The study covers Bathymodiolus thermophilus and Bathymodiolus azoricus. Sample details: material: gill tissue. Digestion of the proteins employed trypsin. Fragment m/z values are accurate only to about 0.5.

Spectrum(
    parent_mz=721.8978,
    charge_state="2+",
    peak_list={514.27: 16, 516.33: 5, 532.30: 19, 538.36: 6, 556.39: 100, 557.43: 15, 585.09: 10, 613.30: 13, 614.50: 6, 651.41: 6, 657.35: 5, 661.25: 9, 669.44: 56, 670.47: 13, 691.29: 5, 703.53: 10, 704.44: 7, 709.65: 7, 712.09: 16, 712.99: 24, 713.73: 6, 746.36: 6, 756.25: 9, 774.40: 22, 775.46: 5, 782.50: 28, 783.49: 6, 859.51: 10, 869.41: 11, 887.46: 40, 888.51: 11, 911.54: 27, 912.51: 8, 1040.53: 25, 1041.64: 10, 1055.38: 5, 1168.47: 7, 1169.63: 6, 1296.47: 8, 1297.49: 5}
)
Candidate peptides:
- (-17.03)-QYKEEILPALQK (confidence 0.99)
Mods: cyclisation to pyroglutamate on the N-terminus | Formula: C67H107N15O20 | Calculated mass: 1441.7817 Da | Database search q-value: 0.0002 | Neutral mass: 1441.781 Da
Peak assignments: 556.39 [y5], 669.44 [y6], 887.46 [b7], 782.50 [y7], 911.54 [y8], 1040.53 [y9], 712.99 [precursor-18^2], 774.40 [b6], 532.30 [b4], 514.27 [b4-18], 557.43 [y5+i], 670.47 [y6+i], 869.41 [b7-18], 888.51 [b7+i], 585.09 [y10^2 or b10^2], 859.51 [a7], 1041.64 [y9+i], 756.25 [b6-18], 661.25 [b5], 1296.47 [b11], 912.51 [y8+i], 1168.47 [b10], 538.36 [y5-18], 1169.63 [b10+i], 746.36 [a6], 651.41 [y6-18], 783.49 [y7+i], 1297.49 [b11+i], 775.46 [b6+i], 657.35 [y11-18^2], 1055.38 [b9]